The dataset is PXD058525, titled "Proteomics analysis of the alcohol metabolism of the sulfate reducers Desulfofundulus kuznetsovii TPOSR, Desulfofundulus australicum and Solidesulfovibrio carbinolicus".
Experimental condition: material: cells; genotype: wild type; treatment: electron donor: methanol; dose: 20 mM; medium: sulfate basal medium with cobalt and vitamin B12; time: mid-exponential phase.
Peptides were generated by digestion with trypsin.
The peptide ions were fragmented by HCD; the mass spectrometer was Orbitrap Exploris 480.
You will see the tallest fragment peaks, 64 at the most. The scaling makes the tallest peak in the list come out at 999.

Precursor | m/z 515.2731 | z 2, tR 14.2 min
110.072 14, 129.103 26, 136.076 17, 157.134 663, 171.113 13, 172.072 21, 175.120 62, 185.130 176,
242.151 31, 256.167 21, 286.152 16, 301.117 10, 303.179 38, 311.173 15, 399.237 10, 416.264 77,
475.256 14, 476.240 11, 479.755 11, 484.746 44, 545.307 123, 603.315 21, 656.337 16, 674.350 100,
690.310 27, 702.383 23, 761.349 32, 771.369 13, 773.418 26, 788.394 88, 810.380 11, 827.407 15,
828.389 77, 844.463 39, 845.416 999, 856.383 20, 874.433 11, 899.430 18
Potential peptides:
* AIGNEELQR (99%)
Chemical formula: C42H72N14O16
Theoretical neutral mass: 1028.5251 Da
Cleavages seen: 8 of 8
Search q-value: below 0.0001
Source protein: DUF2806 domain-containing protein (C3Y92_07315, A0A4P6HPG6)
Neutral mass: 1028.532 Da
Residues whose order the peaks leave open: none
Ion assignments: {"a2": 157.134, "internal IG": 171.113, "internal GN": 172.072, "y1": 175.120, "b2": 185.130, "b3": 242.151, "y2-NH3": 286.152, "internal GNE": 301.117, "y2": 303.179, "y3-NH3": 399.237, "y3": 416.264, "y8^2": 479.755, "y4": 545.307, "y5-H2O": 656.337, "y5": 674.350, "y6-NH3": 771.369, "y6": 788.394, "y7-H2O": 827.407, "y7-NH3": 828.389, "y7": 845.416}